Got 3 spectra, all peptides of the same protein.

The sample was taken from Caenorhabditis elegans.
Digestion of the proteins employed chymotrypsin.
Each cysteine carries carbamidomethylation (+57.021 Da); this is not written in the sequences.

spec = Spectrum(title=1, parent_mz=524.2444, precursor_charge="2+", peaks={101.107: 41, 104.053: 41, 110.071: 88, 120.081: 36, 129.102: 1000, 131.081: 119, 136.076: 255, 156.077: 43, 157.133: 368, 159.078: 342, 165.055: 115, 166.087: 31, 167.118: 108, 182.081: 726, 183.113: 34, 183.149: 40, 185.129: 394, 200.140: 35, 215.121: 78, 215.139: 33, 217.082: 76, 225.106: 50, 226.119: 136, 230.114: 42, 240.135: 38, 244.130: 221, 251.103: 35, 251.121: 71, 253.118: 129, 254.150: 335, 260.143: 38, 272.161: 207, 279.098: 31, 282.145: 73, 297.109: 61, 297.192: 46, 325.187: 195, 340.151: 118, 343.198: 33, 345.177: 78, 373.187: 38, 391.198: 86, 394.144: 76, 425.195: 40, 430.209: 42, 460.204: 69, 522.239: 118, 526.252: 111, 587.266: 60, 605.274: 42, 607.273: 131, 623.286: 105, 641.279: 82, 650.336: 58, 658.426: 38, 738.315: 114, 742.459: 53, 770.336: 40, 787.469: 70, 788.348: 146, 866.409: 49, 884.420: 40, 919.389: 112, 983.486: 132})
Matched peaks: 182.08 y1; 297.11 y2; 526.25 y4; 641.28 y5; 788.35 y6; 919.39 y7; 260.14 b2; 522.24 b4; 650.34 b5; 866.41 b7; 279.10 y2-H2O; 770.34 y6-H2O; 425.20 b7-NH3++; 101.11 a1; 345.18 DKT internal; 391.20 FDK internal; 394.14 MFD internal; 460.20 DKTD internal; 104.05 imm. M; 120.08 imm. F; 136.08 imm. Y
Best hit: KMFDKTDY
ID confidence: 99%

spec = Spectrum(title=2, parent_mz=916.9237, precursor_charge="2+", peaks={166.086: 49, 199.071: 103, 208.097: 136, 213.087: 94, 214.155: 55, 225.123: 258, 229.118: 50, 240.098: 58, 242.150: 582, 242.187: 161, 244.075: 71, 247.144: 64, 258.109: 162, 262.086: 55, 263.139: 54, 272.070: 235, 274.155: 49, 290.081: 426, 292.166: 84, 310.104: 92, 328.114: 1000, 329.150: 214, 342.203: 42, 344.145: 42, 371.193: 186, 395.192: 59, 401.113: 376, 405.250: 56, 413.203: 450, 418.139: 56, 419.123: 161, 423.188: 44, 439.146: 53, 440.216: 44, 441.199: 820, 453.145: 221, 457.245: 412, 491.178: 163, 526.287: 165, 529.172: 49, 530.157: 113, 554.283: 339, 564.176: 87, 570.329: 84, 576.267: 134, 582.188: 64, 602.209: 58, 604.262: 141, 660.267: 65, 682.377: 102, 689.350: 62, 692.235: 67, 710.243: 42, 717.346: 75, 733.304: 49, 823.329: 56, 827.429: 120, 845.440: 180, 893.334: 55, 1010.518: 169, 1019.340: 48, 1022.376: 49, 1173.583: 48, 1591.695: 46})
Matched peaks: 166.09 y1; 329.15 y2; 457.25 y3; 570.33 y4; 1010.52 y8; 1173.58 y9; 1591.70 y12; 242.15 b2; 371.19 b3; 660.27 b5; 823.33 b6; 440.22 y3-NH3; 225.12 b2-NH3; 214.16 a2; 328.11 PDD internal; 342.20 DII internal; 344.15 DDI internal; 401.11 ECE-H2O internal; 405.25 IKY internal; 418.14 QEC internal; 419.12 ECE internal; 441.20 PDDI internal; 453.15 CEY internal; 491.18 YPDD internal; 554.28 PDDII internal; 582.19 ECEY internal; 682.38 PDDIIK internal
Best hit: LQECEYPDDIIKYF
ID confidence: 99%

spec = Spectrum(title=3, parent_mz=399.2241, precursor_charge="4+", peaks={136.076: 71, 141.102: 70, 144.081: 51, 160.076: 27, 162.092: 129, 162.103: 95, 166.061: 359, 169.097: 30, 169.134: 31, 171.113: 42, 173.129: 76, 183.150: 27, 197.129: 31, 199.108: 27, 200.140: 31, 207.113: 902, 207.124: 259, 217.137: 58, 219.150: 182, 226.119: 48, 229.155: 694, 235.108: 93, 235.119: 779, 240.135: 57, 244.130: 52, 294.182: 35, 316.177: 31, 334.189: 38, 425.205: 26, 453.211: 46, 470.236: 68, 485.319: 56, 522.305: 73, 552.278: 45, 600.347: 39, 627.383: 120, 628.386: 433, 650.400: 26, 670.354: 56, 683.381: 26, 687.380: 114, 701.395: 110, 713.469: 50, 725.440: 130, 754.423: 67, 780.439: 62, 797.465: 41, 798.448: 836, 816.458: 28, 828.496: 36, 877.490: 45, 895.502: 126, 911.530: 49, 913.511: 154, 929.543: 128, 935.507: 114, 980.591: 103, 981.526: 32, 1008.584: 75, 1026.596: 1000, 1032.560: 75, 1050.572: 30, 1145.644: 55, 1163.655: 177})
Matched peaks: 229.16 y2; 713.47 y6; 828.50 y7; 929.54 y8; 1026.60 y9; 1163.66 y10; 235.11 b2; 911.53 y8-H2O; 1008.58 y9-H2O; 1145.64 y10-H2O; 207.11 a2; 334.19 VPH internal; 470.24 PTDR internal; 485.32 RVTK internal; 670.35 PTDRVT internal
Best hit: SFVPHPTDRVTKPL
ID confidence: 99%

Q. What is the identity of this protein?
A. Uncharacterized protein T20B12.3 (T20B12.3, P41843).

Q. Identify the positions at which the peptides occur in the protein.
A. LQECEYPDDIIKYF (55-68), SFVPHPTDRVTKPL (154-167), KMFDKTDY (238-245).

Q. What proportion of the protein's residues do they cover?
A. Together they cover 36 out of 504 residues (7%).